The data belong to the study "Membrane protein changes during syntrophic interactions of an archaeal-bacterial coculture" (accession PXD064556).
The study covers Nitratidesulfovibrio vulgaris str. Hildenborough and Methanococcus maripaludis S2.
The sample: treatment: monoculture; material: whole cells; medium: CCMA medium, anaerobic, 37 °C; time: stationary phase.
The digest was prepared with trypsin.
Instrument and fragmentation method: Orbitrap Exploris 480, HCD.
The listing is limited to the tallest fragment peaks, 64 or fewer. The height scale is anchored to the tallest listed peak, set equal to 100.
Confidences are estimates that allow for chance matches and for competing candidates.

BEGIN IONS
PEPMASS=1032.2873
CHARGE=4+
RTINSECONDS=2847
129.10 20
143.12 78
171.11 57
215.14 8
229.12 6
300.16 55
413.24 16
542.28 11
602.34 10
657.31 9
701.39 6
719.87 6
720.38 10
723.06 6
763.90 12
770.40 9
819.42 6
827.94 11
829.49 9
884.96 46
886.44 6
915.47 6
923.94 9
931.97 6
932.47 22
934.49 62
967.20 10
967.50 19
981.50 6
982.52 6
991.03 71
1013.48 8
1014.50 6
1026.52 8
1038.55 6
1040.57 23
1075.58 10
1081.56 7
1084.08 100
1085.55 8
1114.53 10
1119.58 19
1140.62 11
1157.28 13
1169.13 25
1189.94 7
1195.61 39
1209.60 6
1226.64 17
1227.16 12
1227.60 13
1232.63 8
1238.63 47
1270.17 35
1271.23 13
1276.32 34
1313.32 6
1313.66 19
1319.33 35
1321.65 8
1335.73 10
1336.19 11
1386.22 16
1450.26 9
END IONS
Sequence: AVELEDLNETIKTMSDGISVLVNQSSEEHKKVLENAR, 0.99
Mods: none
Chemical formula: C174H293N49O64S
Theoretical neutral mass: 4125.0900 Da
Matched intensity: 84%
Bonds covered: 26 of 36
From protein: Phosphoserine phosphatase (MMP0542, Q6LZT1)
Taxon: Methanococcus maripaludis
Neutral mass: 4125.120 Da
Fragment assignments: y19^2 (1084.08) | a2 (143.12) | y17^2 (991.03) | y16^2 (934.49) | b2 (171.11) | b3 (300.16) | y33^3 (1238.63) | y15^2 (884.96) | y32^3 (1195.61) | y35^3 (1319.33) | y23^2 (1270.17) | y34^3 (1276.32) | y21^2 (1169.13) | y18^2 (1040.57) | y30^3 (1119.58) | y22^2 (1226.64) | b4 (413.24) | y25^2 (1386.22) | b11 (1227.60) | y31^3 (1157.28) | y13^2 (763.90) | b5 (542.28) | y20^2 (1140.62) | y14^2 (827.94) | y11-NH3 (1335.73) | b10 (1114.53) | y19-NH3^2 (1075.58) | y12^2 (720.38) | y5 (602.34) | b7 (770.40) | b17^2 (923.94) | b6 (657.31) | y7 (829.49) | y26^2 (1450.26) | b9 (1013.48) | TI internal (215.14) | y29^3 (1081.56) | y28^3 (1038.55) | y14-NH3^2 (819.42) | y17-NH3^2 (982.52) | b11-H2O (1209.60) | b13-H2O^2 (719.87) | y6 (701.39) | b16-H2O^2 (886.44) | VE internal (229.12) | y19^3 (723.06)